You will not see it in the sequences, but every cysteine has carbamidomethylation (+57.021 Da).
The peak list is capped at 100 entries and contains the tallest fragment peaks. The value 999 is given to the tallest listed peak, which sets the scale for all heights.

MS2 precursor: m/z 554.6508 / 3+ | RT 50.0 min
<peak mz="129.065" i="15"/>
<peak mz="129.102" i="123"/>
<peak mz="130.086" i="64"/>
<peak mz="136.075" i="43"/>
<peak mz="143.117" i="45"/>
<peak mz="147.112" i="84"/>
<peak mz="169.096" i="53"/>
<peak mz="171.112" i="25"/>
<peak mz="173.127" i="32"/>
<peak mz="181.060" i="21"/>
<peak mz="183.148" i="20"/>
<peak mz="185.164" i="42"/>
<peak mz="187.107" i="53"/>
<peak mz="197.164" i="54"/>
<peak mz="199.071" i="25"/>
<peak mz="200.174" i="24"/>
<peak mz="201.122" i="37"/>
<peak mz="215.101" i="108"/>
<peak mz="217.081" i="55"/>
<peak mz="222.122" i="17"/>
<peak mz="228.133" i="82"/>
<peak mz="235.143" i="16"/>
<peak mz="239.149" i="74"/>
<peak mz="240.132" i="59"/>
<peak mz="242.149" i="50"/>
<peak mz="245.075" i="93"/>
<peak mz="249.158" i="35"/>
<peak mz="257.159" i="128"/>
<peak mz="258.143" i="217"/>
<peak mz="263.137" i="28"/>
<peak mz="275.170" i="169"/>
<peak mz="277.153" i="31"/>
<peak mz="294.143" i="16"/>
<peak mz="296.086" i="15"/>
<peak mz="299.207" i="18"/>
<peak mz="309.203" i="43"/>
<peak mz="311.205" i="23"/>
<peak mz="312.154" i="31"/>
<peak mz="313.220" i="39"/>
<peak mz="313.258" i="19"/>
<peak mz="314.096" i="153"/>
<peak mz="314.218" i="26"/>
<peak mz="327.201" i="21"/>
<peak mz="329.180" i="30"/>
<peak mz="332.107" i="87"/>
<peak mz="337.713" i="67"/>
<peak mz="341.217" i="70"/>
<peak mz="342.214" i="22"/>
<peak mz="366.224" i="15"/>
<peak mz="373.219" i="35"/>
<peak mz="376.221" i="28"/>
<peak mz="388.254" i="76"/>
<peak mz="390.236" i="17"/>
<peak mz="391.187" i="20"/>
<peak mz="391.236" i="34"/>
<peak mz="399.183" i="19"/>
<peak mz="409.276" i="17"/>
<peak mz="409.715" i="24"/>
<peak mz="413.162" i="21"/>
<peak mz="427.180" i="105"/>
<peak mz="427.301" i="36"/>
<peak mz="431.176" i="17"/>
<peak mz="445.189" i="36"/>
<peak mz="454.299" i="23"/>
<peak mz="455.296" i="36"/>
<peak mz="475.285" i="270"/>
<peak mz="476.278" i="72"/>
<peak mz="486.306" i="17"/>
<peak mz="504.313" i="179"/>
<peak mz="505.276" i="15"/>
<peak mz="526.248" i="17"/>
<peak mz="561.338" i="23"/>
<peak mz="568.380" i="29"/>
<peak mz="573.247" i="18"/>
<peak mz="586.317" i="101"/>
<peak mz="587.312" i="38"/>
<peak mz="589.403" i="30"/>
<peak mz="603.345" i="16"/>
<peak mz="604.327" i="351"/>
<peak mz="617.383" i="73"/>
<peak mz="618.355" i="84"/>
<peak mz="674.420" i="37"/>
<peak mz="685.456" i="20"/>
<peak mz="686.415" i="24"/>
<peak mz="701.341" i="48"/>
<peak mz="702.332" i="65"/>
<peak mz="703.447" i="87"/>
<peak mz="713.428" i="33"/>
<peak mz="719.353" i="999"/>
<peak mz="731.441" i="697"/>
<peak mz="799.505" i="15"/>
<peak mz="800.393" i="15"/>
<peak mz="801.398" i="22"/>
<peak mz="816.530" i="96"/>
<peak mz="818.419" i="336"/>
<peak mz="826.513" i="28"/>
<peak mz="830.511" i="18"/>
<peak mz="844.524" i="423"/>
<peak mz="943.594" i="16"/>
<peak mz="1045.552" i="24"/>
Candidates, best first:
- KVYILGGLVDESIQK, probability 99%
PTMs: none | Molecular formula: C76H128N18O23 | Protein: tRNA methyltransferase 10 homolog B (TRMT10B, Q6PF06) | Location: 226-240 | Taxon: Homo sapiens | Neutral mass: 1660.931 Da | Residues whose order the peaks leave open: K1-I4
Peaks accounted for: 129.102 [y(1)-H2O], 130.086 [y(1)-NH3], 136.075 [Imm-Y], 143.117 [internal LG-CO], 147.112 [y(1)], 171.112 [internal LG], 173.127 [internal SI-CO], 187.107 [internal VD-CO], 199.071 [internal ES-H2O], 200.174 [a(2)], 201.122 [internal SI], 215.101 [internal VD], 217.081 [internal ES], 228.133 [internal LGG], 235.143 [internal VY-CO], 242.149 [internal IQ], 245.075 [internal DE], 249.158 [internal YI-CO], 257.159 [y(2)-H2O], 258.143 [y(2)-NH3], 263.137 [internal VY], 275.170 [y(2)], 277.153 [internal YI], 309.203 [b(5)++], 314.096 [internal DES-H2O], 327.201 [internal GGLV], 329.180 [internal SIQ], 332.107 [internal DES], 337.713 [b(6)++], 341.217 [internal ILGG], 366.224 [b(7)++], 373.219 [b(3)-H2O], 376.221 [internal VYI], 388.254 [y(3)], 390.236 [internal YIL], 409.715 [y(7)++], 431.176 [internal VDES], 445.189 [internal DESI], 475.285 [y(4)], 486.306 [b(4)-H2O], 504.313 [b(4)], 586.317 [y(5)-H2O], 604.327 [y(5)], 674.420 [b(6)], 701.341 [y(6)-H2O], 702.332 [y(6)-NH3], 703.447 [a(7)], 713.428 [b(7)-H2O], 719.353 [y(6)], 731.441 [b(7)], 801.398 [y(7)-NH3], 816.530 [a(8)], 818.419 [y(7)], 826.513 [b(8)-H2O], 844.524 [b(8)], 943.594 [b(9)], 1045.552 [y(10)]

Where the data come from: The sample was obtained from Homo sapiens. Fragment ions were generated by HCD.